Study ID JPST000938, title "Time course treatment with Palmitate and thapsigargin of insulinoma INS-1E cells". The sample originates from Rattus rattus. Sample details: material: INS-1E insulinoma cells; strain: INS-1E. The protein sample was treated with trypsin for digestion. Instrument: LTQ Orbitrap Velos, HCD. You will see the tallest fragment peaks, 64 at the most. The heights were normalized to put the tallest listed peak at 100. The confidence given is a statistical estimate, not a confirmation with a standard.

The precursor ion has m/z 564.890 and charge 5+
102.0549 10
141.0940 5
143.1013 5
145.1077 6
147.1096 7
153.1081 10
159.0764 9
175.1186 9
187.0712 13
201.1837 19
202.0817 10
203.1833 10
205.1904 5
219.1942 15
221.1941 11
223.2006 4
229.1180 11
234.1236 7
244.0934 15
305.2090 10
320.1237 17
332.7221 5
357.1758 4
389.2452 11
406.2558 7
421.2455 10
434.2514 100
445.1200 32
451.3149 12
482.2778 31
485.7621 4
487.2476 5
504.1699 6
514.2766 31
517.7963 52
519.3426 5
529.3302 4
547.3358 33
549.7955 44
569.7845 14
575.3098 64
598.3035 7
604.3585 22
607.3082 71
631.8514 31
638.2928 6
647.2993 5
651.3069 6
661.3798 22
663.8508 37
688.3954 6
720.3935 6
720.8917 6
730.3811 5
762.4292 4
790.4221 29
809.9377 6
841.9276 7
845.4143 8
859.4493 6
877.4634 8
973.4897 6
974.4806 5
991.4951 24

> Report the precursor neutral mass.
Computed: 2819.414 Da. Method: (m/z − 1.00728) × 5.

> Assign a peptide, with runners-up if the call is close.
(itraq8)-ELGGESNFGDALLDAGESM(ox)K(itraq8)R, probability 0.99

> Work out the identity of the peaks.
m/z 102.05: imm. E
m/z 159.08: GE-CO internal
m/z 175.12: y1
m/z 187.07: GE internal
m/z 202.08: SN internal
m/z 229.12: LD internal
m/z 244.09: GGE internal
m/z 305.21: cleaved tag
m/z 320.12: FGD internal
m/z 357.18: LGGE internal
m/z 389.25: y4-CH4SO++
m/z 406.26: a1
m/z 421.25: y4++
m/z 434.25: b1
m/z 482.28: y6-CH4SO++
m/z 485.76: y5++
m/z 514.28: y6++
m/z 517.80: y7-CH4SO++
m/z 519.34: a2
m/z 529.33: b2-H2O
m/z 547.34: b2
m/z 549.80: y7++
m/z 575.31: y8-CH4SO++
m/z 598.30: y8-H2O++
m/z 604.36: b3
m/z 607.31: y8++
m/z 631.85: y9-CH4SO++
m/z 661.38: b4
m/z 663.85: y9++
m/z 688.40: y10-CH4SO++
m/z 720.39: y10++
m/z 720.89: y10++ 13C
m/z 762.43: a5
m/z 790.42: b5
m/z 809.94: y13-CH4SO++
m/z 841.93: y13++
m/z 859.45: b6-H2O
m/z 973.49: b7-H2O
m/z 974.48: b7-H2O 13C
m/z 991.50: b7

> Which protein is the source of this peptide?
Endophilin-A2 (Sh3gl1, O35964, Rattus norvegicus), residues 103 to 123.

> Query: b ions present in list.
b1, b2, b3, b4, b5 and b7.

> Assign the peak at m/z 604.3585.
What appears at m/z 604.3585 is b3, namely the first 3 residues (ELG), charge 1+.